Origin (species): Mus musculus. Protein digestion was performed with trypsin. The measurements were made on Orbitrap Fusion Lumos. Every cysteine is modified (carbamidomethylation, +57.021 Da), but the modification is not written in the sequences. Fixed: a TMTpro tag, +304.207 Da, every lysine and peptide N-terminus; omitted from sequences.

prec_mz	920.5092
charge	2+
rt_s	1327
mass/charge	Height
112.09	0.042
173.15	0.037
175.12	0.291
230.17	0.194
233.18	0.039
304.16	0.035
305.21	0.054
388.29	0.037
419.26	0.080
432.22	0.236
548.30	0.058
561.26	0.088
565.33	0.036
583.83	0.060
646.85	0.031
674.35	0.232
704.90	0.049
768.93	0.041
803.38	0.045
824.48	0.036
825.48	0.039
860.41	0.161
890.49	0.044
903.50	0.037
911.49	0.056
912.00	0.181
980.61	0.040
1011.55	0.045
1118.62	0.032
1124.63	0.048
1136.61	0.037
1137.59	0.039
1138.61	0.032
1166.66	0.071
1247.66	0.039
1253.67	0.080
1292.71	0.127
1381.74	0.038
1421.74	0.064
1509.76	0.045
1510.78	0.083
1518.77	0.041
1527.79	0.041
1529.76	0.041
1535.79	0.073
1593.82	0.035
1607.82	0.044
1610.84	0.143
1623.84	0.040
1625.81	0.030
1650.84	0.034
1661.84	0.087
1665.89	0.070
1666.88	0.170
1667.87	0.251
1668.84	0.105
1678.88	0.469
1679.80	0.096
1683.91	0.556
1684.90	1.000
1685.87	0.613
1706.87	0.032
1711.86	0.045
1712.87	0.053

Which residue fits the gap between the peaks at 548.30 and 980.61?
gap=432.31; residue=lysine (K) with a TMTpro tag; residue mass=432.30

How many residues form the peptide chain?
Residues: 10.

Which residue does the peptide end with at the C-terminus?
That is arginine (R).

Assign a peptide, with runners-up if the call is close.
NEKGEIEQER (prob. 99%)

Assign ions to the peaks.
175.12: y1
304.16: y2
432.22: y3
561.26: y4
674.35: y5
803.38: y6
860.41: y7
1292.71: y8
646.85: y8++
1421.74: y9
419.26: b1
548.30: b2
980.61: b3
1166.66: b5
583.83: b5++
704.90: b7++
768.93: b8++
1665.89: b9
911.49: p-H2O++
912.00: p-NH3++
112.09: imm R-NH3
305.21: tag ion

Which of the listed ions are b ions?
b1, b2, b3, b5, b7, b8 and b9.

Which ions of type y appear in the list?
y1, y2, y3, y4, y5, y6, y7, y8 and y9.